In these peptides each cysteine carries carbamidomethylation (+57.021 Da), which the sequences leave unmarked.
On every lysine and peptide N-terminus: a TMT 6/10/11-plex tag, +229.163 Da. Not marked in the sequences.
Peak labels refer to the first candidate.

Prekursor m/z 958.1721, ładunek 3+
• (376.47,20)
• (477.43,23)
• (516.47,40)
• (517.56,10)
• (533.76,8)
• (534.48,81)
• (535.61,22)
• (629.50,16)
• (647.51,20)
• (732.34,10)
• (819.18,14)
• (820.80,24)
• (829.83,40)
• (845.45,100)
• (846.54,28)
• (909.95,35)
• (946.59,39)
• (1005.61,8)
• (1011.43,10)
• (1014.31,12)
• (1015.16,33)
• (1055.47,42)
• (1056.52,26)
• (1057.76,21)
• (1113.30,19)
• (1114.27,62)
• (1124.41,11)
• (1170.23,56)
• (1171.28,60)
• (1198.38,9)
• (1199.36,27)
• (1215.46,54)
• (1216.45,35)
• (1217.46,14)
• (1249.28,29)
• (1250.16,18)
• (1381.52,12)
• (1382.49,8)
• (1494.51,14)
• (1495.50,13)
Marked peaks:
b5	845.45
y3	534.48
b18 2+	1170.23
b8	1215.46
b7	1055.47
y13 2+	829.83
b8 isotope	1216.45
y14 2+	909.95
b20 2+	1249.28
b5 isotope	846.54
b7 isotope	1056.52
y13-H2O 2+	820.80
y2	477.43
y3 isotope	535.61
y1	376.47
y4	647.51
y4-H2O	629.50
b12 2+	819.18
b4	732.34
y16-H2O 2+	1005.61
Candidates:
1. N(+0.98)NLCLPICPPNIESMEILGTK, 0.50
2. NN(+0.98)LCLPICPPNIESMEILGTK, 0.35
The fragments leave the site open.
Taxon: Mus musculus | Neutral mass: 2871.494 Da

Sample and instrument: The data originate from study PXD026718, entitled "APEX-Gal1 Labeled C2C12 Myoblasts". The material is from Mus musculus. Experimental condition: strain: C2C12; material: myoblast cells; treatment: APEX-galectin-1 proximity labeling; extract: streptavidin enrichment of biotinylated proteins. The proteins had been digested by trypsin. MS instrument: Orbitrap Fusion | fragmentation: CID. Fragment tolerance: 0.5 m/z.